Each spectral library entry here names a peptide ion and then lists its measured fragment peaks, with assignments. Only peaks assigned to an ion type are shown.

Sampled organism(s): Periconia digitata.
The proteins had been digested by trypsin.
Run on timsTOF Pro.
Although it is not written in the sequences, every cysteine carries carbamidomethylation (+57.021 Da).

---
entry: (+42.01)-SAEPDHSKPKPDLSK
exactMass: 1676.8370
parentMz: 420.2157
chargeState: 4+
peak_mz: [1459.739, 1348.712, 1136.630, 999.574, 912.552, 784.453, 766.438, 687.399, 565.269, 450.242, 326.167]
relInt: [4782, 10000, 1726, 2114, 535, 3190, 751, 1051, 1053, 1247, 530]
annotation: ["y13-H2O", "y12", "y10", "y9", "y8", "y7", "y7-H2O", "y6", "int(PDHSK)", "y12^3", "int(PDL)"]
Match probability: 0.99

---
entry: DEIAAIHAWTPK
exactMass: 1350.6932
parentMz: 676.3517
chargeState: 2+
peak_mz: [1351.688, 1108.550, 994.545, 976.543, 923.513, 905.491, 834.468, 821.415, 750.383, 739.382, 721.365, 602.337, 554.317, 500.228, 497.774, 429.192, 370.192]
relInt: [10000, 1143, 1093, 111, 628, 152, 106, 770, 503, 1345, 188, 182, 157, 661, 129, 359, 149]
annotation: ["p", "b10", "y9", "y9-H2O", "y8", "y8-H2O", "y7-H2O", "b8", "b7", "y6", "y6-H2O", "y5", "y10^2", "b5", "y9^2", "b4", "y6^2"]
Match probability: 0.99

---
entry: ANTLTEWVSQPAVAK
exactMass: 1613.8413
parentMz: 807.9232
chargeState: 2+
peak_mz: [1397.709, 1328.710, 1310.686, 1215.632, 1130.526, 1114.586, 1112.538, 1002.480, 985.537, 915.442, 897.444, 887.455, 816.385, 799.463, 799.360, 798.915, 798.358, 788.386, 706.372, 700.395, 664.866, 630.298, 596.330, 501.264, 485.301, 483.253, 400.214, 382.206, 372.222, 344.179, 269.120]
relInt: [311, 526, 620, 5986, 706, 4519, 1026, 771, 6426, 656, 1337, 602, 2018, 6860, 1144, 3748, 539, 1531, 547, 10000, 764, 2411, 1050, 1190, 5552, 877, 504, 944, 311, 336, 565]
annotation: ["b13", "y12", "y12-H2O", "y11", "b10", "y10", "b10-H2O", "b9", "y9", "b8", "b8-H2O", "a8", "b7", "y8", "b7-NH3", "p-H2O^2", "b7-H2O", "a7", "y13-H2O^2", "y7", "y12^2", "b6", "y6-NH3", "b5", "y5", "b5-H2O", "b4", "b4-H2O", "a4", "int(LTE)", "b3-H2O"]
Match probability: 0.99

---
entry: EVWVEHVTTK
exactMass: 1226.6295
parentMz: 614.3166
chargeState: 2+
peak_mz: [1227.624, 1098.574, 1081.525, 1063.516, 999.515, 962.474, 813.440, 780.355, 752.367, 714.371, 696.360, 605.812, 585.329, 552.249, 514.257, 496.245, 491.758, 448.274, 415.192, 366.173, 248.154]
relInt: [10000, 387, 159, 117, 7539, 116, 2451, 125, 167, 1992, 395, 119, 1212, 127, 259, 128, 232, 152, 461, 136, 145]
annotation: ["p", "y9", "b9", "b9-H2O", "y8", "b8-H2O", "y7", "b6", "a6", "y6", "y6-H2O", "p-NH3^2", "y5", "int(WVEH)", "b4", "b4-H2O", "y8-NH3^2", "y4", "b3", "int(VEH)", "y2"]
Match probability: 0.99

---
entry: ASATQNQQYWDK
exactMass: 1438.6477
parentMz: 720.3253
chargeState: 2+
peak_mz: [1439.649, 1281.558, 1264.558, 1210.552, 1109.508, 1092.479, 992.433, 981.432, 974.407, 867.395, 849.368, 812.340, 739.327, 711.826, 701.335, 684.293, 459.213, 448.212, 331.158, 262.141]
relInt: [10000, 488, 1576, 2141, 3152, 643, 563, 2328, 466, 2108, 528, 740, 1087, 1522, 384, 479, 552, 1685, 798, 445]
annotation: ["p", "y10", "y10-NH3", "y9", "y8", "y8-NH3", "b9", "y7", "b9-H2O", "y6", "y6-H2O", "b8-NH3", "y5", "p-NH3^2", "b7", "b7-NH3", "b5", "y3", "b4", "y2"]
Match probability: 0.99

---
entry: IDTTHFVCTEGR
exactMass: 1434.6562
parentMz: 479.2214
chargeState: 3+
peak_mz: [1322.566, 1305.555, 1207.538, 1106.502, 1005.436, 868.387, 814.403, 721.323, 715.330, 652.784, 622.250, 568.266, 462.221, 232.136]
relInt: [10000, 1004, 3125, 437, 1376, 1627, 155, 832, 310, 432, 664, 134, 234, 155]
annotation: ["y11", "y11-NH3", "y10", "y9", "y8", "y7", "b7", "y6", "b6", "y11-H2O^2", "y5", "b5", "y4", "y2"]
Match probability: 0.99